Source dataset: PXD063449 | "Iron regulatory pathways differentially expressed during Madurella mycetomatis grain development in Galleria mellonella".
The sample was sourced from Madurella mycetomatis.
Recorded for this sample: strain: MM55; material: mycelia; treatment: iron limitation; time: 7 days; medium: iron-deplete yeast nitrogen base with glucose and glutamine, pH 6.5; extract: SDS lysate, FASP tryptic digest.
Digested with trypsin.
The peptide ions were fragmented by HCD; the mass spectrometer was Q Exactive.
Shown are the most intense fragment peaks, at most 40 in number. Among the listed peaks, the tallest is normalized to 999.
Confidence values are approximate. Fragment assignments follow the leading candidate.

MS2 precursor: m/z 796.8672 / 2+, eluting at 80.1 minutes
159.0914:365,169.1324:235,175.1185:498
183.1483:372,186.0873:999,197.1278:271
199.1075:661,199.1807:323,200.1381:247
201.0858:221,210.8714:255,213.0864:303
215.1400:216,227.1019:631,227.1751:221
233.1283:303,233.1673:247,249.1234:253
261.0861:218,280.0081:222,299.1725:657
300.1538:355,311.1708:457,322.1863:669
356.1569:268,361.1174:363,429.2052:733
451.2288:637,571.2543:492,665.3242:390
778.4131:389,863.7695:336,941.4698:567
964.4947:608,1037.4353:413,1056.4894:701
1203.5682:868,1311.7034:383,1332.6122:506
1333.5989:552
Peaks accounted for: 175.12 [y(1)] | 322.19 [y(2)] | 451.23 [y(3)] | 665.32 [y(5)] | 778.41 [y(6)] | 941.47 [y(7)] | 1056.49 [y(8)] | 1203.57 [y(9)] | 1332.61 [y(10)] | 233.13 [a(2)]
Peptide call: YPEFDYLVDEFR, probability 99%
Modified residues: none | Elemental formula: C76H101N15O23 | Precursor error: +0.2 ppm | Explained intensity: 32% | Protein: Something about silencing protein 10 (MMYC01_210208, A0A175VQ24) | Species: Madurella mycetomatis | Observed mass: 1591.720 Da | Order not shown by the fragments: Y1-P2, V8-D9